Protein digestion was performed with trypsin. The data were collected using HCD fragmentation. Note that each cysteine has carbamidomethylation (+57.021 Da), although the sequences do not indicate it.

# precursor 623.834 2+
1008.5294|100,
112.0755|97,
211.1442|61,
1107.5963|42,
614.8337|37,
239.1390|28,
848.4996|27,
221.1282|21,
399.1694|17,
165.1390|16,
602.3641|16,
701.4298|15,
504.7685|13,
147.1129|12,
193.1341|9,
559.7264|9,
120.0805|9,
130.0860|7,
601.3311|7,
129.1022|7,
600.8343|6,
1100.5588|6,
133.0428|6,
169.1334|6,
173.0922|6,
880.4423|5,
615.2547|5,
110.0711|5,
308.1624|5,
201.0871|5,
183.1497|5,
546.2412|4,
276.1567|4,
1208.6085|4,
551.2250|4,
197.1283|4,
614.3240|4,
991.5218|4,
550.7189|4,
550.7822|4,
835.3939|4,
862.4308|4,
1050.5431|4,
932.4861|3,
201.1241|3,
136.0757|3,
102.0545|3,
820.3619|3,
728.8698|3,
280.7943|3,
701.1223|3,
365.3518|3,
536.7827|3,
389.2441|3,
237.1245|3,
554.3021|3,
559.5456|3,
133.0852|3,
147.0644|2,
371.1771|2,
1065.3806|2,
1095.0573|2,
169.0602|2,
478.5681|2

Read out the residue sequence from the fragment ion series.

A neutral mass of 1245.653 Da follows from the precursor at m/z 623.834 with charge 2+.

Reading the y ions from the C-terminus, with water plus a proton (19.018) as the start:
y1 147.1129: +128.0951 = K
y2 276.1567: +129.0438 = E
y3 389.2441: +113.0874 = L/I
y5 602.3641: +213.1200 = a gap that could be G + R, or N + V
y6 701.4298: +99.0657 = V
y7 848.4996: +147.0698 = F
y8 1008.5294: +160.0298 = C(+57.02)
y9 1107.5963: +99.0669 = V
End of the y ladder to MH+: 139.06 = P with the terminal +42.01

Starting from a proton (1.007), the b series reads from the N-terminus:
b? 239.1390: +238.1317 = residues not identified by this step
b? 399.1694: +160.0304 = C(+57.02)
b? 546.2412: +147.0718 = F
b? 1100.5588: +554.3176 = residues not identified by this step
Spacing between the final b ion and MH+ minus water: 128.09 = K

So far the sequence reads (ac)-PVCFV(213.1200 Da)LEK, with masses in place of the unread parts. Mass does not tell L from I, so L stands for either.

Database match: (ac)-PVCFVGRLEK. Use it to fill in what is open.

The gap of 213.1200 is GR, calculated 213.123.
Peptide mass: 1245.654 Da (calculated).

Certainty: 99%
Matched peaks:
m/z 147.11: y1
m/z 276.16: y2
m/z 389.24: y3
m/z 602.36: y5
m/z 701.43: y6
m/z 848.50: y7
m/z 1008.53: y8
m/z 504.77: y8^2+
m/z 1107.60: y9
m/z 554.30: y9^2+
m/z 239.14: b2
m/z 399.17: b3
m/z 546.24: b4
m/z 1100.56: b9
m/z 550.78: b9^2+
m/z 129.10: y1-H2O
m/z 130.09: y1-NH3
m/z 221.13: b2-H2O
m/z 112.08: a1
m/z 211.14: a2
m/z 371.18: a3
m/z 614.83: prec-H2O^2+
m/z 102.05: imm E
m/z 120.08: imm F
m/z 133.04: imm C(cam)